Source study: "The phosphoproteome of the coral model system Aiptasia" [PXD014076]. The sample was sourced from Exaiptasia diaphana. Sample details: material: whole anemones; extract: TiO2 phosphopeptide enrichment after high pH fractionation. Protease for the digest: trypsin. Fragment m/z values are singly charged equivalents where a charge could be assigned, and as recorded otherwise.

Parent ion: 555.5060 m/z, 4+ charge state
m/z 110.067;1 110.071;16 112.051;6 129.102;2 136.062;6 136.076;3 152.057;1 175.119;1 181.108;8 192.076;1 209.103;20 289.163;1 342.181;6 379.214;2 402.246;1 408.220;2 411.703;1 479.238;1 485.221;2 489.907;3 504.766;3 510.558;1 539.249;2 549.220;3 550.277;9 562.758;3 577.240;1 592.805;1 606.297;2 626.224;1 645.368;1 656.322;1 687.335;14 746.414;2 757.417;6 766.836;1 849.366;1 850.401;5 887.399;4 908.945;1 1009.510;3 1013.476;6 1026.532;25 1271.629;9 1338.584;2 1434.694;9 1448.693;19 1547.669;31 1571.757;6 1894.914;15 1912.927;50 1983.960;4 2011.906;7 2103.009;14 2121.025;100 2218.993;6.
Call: HAPPFHYSSAPNS(+79.97)TDKLNR (95%)
Formula: C94H140N29O32P
Theoretical neutral mass: 2217.9957 Da
Backbone bonds with an ion: 10 of 18
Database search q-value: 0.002
Neutral mass: 2217.995 Da
Residues whose order the peaks leave open: H1-A2, P3-F5, S8-A10, P11-S13, D15-K16
Fragment ions:
m/z 110.067;1[?] 110.071;16[Imm-H] 112.051;6[?] 129.102;2[?] 136.062;6[?] 136.076;3[Imm-Y] 152.057;1[?] 175.119;1[y1] 181.108;8[a2] 192.076;1[?] 209.103;20[b2] 289.163;1[y2] 342.181;6[int PPF] 379.214;2[?] 402.246;1[y3] 408.220;2[y7-H3PO4²⁺] 411.703;1[?] 479.238;1[int PPFH] 485.221;2[?] 489.907;3[?] 504.766;3[?] 510.558;1[?] 539.249;2[b10-H2O²⁺] 549.220;3[?] 550.277;9[b5] 562.758;3[y9²⁺] 577.240;1[?] 592.805;1[y11-H3PO4²⁺] 606.297;2[?] 626.224;1[?] 645.368;1[y5] 656.322;1[?] 687.335;14[b6] 746.414;2[y6] 757.417;6[?] 766.836;1[y13²⁺] 849.366;1[?] 850.401;5[b7] 887.399;4[?] 908.945;1[?] 1009.510;3[?] 1013.476;6[?] 1026.532;25[y9-H3PO4] 1271.629;9[y12-H3PO4] 1338.584;2[?] 1434.694;9[y13-H3PO4] 1448.693;19[?] 1547.669;31[?] 1571.757;6[y14-H3PO4] 1894.914;15[?] 1912.927;50[y17-H3PO4] 1983.960;4[y18-H3PO4] 2011.906;7[?] 2103.009;14[?] 2121.025;100[?] 2218.993;6[prec].